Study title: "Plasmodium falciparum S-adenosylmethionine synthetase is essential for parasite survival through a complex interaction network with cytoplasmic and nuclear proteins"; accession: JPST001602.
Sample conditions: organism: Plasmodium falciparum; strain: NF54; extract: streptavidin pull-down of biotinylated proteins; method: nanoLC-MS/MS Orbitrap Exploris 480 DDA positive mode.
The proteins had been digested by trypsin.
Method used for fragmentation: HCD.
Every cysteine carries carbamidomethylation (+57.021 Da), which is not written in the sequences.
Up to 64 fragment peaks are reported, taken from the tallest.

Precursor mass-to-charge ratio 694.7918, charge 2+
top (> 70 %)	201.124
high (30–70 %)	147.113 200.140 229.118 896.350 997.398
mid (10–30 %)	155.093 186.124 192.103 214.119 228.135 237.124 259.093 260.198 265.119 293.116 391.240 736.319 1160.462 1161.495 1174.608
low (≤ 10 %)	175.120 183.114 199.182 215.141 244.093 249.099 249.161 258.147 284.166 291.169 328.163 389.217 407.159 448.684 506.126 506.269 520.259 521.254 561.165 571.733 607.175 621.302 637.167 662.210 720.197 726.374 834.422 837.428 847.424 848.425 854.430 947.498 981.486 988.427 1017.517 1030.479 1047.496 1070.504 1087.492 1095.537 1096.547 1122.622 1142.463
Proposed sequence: DLYTCDDDMIK
Probability: 0.99
Modified residues: only the fixed ones
Chemical formula: C57H89N13O23S2
Error: +3.9 ppm
Matched intensity: 51%
Backbone bonds with an ion: 9 of 10
Observed mass: 1387.569 Da
Order not shown by the fragments: D1-L2
Ions assigned:
147.113  y1+
201.124  a2+
229.118  b2+
237.124  internal-YT-CO
260.198  y2+
265.119  internal-YT
391.240  y3+
448.684  y7++
506.269  y4+
571.733  y9-H2O++
621.302  y5+
736.319  y6+
896.350  y7+
997.398  y8+
1142.463  y9-H2O+
1160.462  y9+